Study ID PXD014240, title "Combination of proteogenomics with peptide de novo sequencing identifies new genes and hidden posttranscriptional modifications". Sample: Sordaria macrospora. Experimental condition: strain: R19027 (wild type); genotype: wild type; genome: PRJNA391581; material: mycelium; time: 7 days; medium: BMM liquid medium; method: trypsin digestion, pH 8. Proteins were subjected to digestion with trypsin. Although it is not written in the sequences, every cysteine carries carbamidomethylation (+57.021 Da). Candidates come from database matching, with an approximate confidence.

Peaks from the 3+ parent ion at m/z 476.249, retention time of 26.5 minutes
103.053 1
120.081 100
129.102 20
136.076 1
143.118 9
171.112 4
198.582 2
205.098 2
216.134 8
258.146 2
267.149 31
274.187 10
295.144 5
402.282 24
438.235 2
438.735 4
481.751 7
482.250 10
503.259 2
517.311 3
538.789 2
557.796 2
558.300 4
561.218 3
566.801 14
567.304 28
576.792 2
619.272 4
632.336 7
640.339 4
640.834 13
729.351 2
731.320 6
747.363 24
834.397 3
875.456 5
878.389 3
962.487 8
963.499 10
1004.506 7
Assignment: FFGLSKDDDVRK
Confidence: almost certain
Next best: nothing close
Mods: none
Molecular formula: C64H99N17O20
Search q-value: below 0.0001
Fragment annotation: 120.081 -> imm(F), 267.149 -> a2+, 747.363 -> y6+, 402.282 -> y3+, 129.102 -> y1-H2O+, 566.801 -> y10++, 143.118 -> internal-GL-CO, 216.134 -> internal-SK, 962.487 -> y8+, 481.751 -> y8++, 632.336 -> y5+, 875.456 -> y7+, 295.144 -> b2+, 171.112 -> internal-GL, 640.339 -> y11++, 517.311 -> y4+, 557.796 -> y10-H2O++, 438.235 -> y7++, 205.098 -> internal-FG, 258.146 -> internal-GLS, 729.351 -> y6-H2O+